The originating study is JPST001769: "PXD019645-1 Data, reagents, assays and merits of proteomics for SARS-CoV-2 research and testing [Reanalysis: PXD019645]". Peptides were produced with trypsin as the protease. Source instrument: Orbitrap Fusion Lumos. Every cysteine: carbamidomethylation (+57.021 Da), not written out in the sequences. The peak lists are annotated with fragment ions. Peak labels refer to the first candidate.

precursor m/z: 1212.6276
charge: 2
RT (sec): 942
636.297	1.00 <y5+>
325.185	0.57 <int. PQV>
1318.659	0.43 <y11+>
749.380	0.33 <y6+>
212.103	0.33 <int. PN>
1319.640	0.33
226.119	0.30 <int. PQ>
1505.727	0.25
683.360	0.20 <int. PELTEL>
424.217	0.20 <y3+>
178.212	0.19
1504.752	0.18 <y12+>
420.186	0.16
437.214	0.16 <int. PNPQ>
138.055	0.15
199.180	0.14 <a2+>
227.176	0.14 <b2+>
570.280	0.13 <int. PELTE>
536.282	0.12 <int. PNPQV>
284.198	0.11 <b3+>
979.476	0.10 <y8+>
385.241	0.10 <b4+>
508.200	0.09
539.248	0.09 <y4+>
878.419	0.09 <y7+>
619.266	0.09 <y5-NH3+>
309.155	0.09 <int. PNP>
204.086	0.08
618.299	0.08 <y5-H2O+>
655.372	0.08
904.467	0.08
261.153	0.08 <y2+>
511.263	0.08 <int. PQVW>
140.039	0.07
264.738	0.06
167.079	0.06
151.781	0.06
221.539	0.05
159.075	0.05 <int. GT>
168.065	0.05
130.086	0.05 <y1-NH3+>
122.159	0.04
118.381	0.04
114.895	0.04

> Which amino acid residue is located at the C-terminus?
Lysine, symbol K.

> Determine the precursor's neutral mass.
Taking the proton mass 1.00728 off the m/z and then multiplying by 2 gives 2423.241 Da.

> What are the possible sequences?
{"ILGTPNPQVWPELTELPDYNK": "99%"}

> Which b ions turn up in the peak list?
b2, b3 and b4.

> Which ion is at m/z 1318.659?
The annotation at m/z 1318.659 is y11+, which stands for the last 11 residues (PELTELPDYNK), charge 1+.

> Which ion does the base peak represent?
That peak, m/z 636.297, is y5+: the last 5 residues (PDYNK), charge 1+.